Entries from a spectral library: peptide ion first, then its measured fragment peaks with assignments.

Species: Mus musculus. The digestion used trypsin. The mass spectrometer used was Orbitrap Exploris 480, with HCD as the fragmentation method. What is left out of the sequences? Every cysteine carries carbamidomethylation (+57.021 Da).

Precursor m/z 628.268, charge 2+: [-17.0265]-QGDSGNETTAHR
110.071  290 [H immonium];
129.102  363;
133.043  70;
147.113  107;
175.071  97;
175.119  498 [y1+];
198.124  89;
199.072  68;
216.097  256 [internal NE-CO];
226.083  114 [internal NE-H2O];
226.119  452;
244.093  185 [internal NE];
284.088  152 [b3+];
312.178  384 [y2+];
340.162  428;
341.161  75;
343.125  107 [a4+];
353.110  145 [b4-H2O+];
371.119  148 [b4+];
383.214  285 [y3+];
410.130  228 [b5-H2O+];
414.703  87 [y7++];
434.701  68 [y8-NH3++];
443.211  127 [y8++];
452.263  112;
470.733  205;
478.216  85 [y9-NH3++];
484.263  443 [y4+];
486.731  216 [y9++];
497.165  101;
497.741  142;
506.253  953;
538.778  90;
542.184  110 [b6+];
570.778  144;
575.288  91;
585.311  667 [y5+];
595.830  250;
596.310  114;
609.787  75;
610.276  121;
610.754  262;
618.801  241;
619.285  404;
619.756  593 [precursor-NH3++];
671.225  246 [b7+];
672.344  999;
696.342  200 [y6-H2O+];
714.351  458 [y6+];
786.385  574;
824.395  75;
825.393  146;
828.395  218 [y7+];
868.393  88 [y8-NH3+];
885.419  216 [y8+];
914.442  100;
915.441  143;
925.418  102;
939.459  68;
940.459  138;
997.472  68;
1011.497  599;
1013.491  71;
1055.531  73
Confidence in the match: confident, 99%

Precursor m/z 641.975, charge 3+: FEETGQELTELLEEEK
110.071  255;
120.081  512 [F immonium];
129.102  999 [y1-H2O+];
130.086  73 [y1-NH3+];
133.043  70;
136.076  95;
147.113  193 [y1+];
157.097  221;
159.091  118;
171.112  59;
175.119  131;
187.108  61;
209.140  92;
217.134  184;
230.114  54;
231.097  64;
237.135  128;
245.130  126;
249.122  135 [a2+];
277.118  113 [b2+];
294.182  128;
387.271  125;
511.275  66;
512.284  54;
513.244  67;
534.240  104 [y4+];
560.298  59;
568.809  646;
613.315  62;
614.395  67;
615.407  89;
626.331  83;
633.332  91;
647.328  143 [y5+];
659.351  62;
695.363  70;
695.864  164;
729.430  117;
730.435  146;
739.415  167;
740.407  57;
760.405  154 [y6+];
761.394  69;
772.404  83;
782.357  56;
810.450  348;
818.927  86;
821.327  90 [b7+];
830.497  57;
871.433  55 [y7-H2O+];
874.447  186;
882.955  76;
883.452  279;
889.447  164 [y7+];
921.479  83;
938.508  238;
989.526  54;
990.505  363 [y8+];
1039.558  482;
1136.612  93;
1137.584  59;
1152.590  132;
1153.594  230;
1252.654  114
Confidence in the match: confident, 99%